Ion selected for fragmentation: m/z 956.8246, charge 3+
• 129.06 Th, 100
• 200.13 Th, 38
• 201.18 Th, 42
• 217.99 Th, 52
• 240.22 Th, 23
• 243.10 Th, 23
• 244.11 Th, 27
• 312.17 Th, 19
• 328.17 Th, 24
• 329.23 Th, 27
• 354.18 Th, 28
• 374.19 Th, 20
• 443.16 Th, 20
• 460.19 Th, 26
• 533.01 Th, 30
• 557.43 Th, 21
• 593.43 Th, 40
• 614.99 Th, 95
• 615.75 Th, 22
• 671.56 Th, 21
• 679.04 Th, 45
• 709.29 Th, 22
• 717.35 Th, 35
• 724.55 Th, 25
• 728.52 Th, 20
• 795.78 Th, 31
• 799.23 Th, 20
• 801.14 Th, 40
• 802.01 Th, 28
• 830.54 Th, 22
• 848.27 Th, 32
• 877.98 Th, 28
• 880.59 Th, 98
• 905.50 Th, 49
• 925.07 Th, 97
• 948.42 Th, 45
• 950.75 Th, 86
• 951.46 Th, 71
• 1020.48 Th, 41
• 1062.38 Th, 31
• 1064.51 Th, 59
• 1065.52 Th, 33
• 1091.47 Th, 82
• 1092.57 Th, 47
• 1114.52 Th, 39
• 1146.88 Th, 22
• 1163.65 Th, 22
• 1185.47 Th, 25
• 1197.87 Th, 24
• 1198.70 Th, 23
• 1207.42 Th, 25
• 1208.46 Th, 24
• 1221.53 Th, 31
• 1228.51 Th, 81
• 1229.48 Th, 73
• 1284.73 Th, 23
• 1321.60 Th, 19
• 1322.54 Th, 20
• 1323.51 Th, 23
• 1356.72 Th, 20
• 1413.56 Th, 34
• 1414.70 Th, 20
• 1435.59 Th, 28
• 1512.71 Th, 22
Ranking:
* NGELTRTLNDAVEVKHADNTLTFGPR | near certain
Formula: C122H198N38O42
Theoretical neutral mass: 2867.4526 Da
Error: -0.2 ppm
Explained intensity: 48%
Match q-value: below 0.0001
Neutral mass: 2867.452 Da
Annotated peaks: 329.23 y3, 905.50 y8, 1020.48 y9, 1091.47 y10, 1228.51 y11, 614.99 y11^2+, 1356.72 y12, 679.04 y12^2+, 728.52 y13^2+, 877.98 y16^2+, 443.16 b8^2+, 1114.52 b10, 1185.47 b11, 1413.56 b13, 1512.71 b14, 925.07 b17^2+, 1146.88 b21^2+, 312.17 y3-NH3, 880.59 b16-H2O^2+, 593.43 b11^2+ or b16^3+, 1284.73 y23^2+ or b12, 950.75 p-H2O^3+, 1092.57 y10 iso1, 1229.48 y11 iso1, 1414.70 b13 iso1

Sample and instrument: Digest: trypsin. Instrument used: Orbitrap Fusion. Fragmentation used: HCD. The fragment scans are low resolution (about ±0.5 m/z).